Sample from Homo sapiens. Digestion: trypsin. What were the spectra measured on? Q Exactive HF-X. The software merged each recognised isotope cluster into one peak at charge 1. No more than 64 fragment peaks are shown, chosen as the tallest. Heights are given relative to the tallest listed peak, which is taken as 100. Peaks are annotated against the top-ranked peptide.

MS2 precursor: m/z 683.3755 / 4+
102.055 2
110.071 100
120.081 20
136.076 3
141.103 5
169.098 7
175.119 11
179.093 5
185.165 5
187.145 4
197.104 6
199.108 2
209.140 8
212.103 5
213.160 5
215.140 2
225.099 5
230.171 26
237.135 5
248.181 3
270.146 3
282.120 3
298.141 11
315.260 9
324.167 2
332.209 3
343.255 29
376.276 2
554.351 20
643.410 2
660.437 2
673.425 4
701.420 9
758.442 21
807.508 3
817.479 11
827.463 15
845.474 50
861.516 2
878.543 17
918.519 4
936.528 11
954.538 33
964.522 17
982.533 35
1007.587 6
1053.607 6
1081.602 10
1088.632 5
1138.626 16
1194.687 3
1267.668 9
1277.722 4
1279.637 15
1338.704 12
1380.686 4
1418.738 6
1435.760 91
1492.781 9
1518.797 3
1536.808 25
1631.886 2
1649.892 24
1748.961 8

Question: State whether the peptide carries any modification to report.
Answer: Yes, list a TMT 6/10/11-plex tag on the N-terminus and a TMT 6/10/11-plex tag on K18.

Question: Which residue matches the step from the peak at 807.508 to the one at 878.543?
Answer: Here the gap is 71.035, a match for alanine (A) with its residue mass of 71.037.

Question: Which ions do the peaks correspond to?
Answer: [(175.119, "y1 +R"), (660.437, "y3 +K[+229.1629]Q"), (807.508, "y4 +F"), (878.543, "y5 +A"), (1007.587, "y6 +E"), (1138.626, "y7 +M"), (1267.668, "y8 +E"), (1338.704, "y9 +A"), (1435.760, "y10 +P"), (1536.808, "y11 +T"), (1649.892, "y12 +L"), (1748.961, "y13 +V"), (343.255, "b1 +[+229.1629]-L"), (554.351, "b3 +PN"), (701.420, "b4 +F"), (758.442, "b5 +G"), (845.474, "b6 +S"), (982.533, "b7 +H"), (1081.602, "b8 +V"), (1194.687, "b9 +L"), (643.410, "y3-NH3"), (861.516, "y5-NH3"), (1418.738, "y10-NH3"), (1518.797, "y11-H2O"), (1631.886, "y12-H2O"), (827.463, "b6-H2O"), (964.522, "b7-H2O"), (1277.722, "b10-H2O"), (315.260, "a1"), (673.425, "a4"), (817.479, "a6"), (954.538, "a7"), (1053.607, "a8"), (141.103, "PA-CO internal"), (169.098, "PA internal"), (185.165, "VL-CO internal"), (187.145, "LT-CO internal"), (197.104, "SH-CO internal"), (199.108, "TP internal"), (209.140, "HV-CO internal"), (212.103, "PN internal"), (213.160, "VL internal"), (215.140, "LT internal"), (225.099, "SH internal"), (237.135, "HV internal"), (270.146, "TPA internal"), (282.120, "GSH internal"), (298.141, "PAE internal"), (324.167, "SHV internal"), (102.055, "E immonium"), (110.071, "H immonium"), (120.081, "F immonium"), (230.171, "cleaved tag")]

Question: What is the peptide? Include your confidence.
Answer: [+229.1629]-LPNFGSHVLTPAEMEAFK[+229.1629]QR (almost certain)